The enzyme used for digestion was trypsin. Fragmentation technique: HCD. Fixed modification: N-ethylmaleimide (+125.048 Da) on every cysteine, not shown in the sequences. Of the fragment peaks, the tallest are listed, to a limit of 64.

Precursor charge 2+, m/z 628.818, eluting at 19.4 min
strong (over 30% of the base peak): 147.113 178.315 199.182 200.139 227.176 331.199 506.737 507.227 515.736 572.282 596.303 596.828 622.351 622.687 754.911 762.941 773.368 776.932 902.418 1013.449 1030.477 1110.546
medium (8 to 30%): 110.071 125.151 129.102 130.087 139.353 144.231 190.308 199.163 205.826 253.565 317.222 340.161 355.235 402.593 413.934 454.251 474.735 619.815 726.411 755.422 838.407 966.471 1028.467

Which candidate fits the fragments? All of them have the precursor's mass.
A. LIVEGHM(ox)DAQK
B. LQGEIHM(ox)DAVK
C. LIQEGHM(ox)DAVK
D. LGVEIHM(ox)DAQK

C: LIQEGHM(ox)DAVK. Matched b and y ions stand at 6 for A, 4 for B, 10 for C and 3 for D.

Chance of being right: 99%
Fragment matches:
110.071	imm H
129.102	y1-H2O
130.087	y1-NH3
147.113	y1
199.182	a2
227.176	b2
317.222	y3
355.235	b3
506.737	y9-H2O²⁺
507.227	y9-NH3²⁺
515.736	y9²⁺
572.282	y10²⁺
596.828	precursor-CH4SO²⁺
619.815	precursor-H2O²⁺
773.368	y7
838.407	y8-CH4SO
902.418	y8
966.471	y9-CH4SO
1013.449	y9-NH3
1030.477	y9
1110.546	b10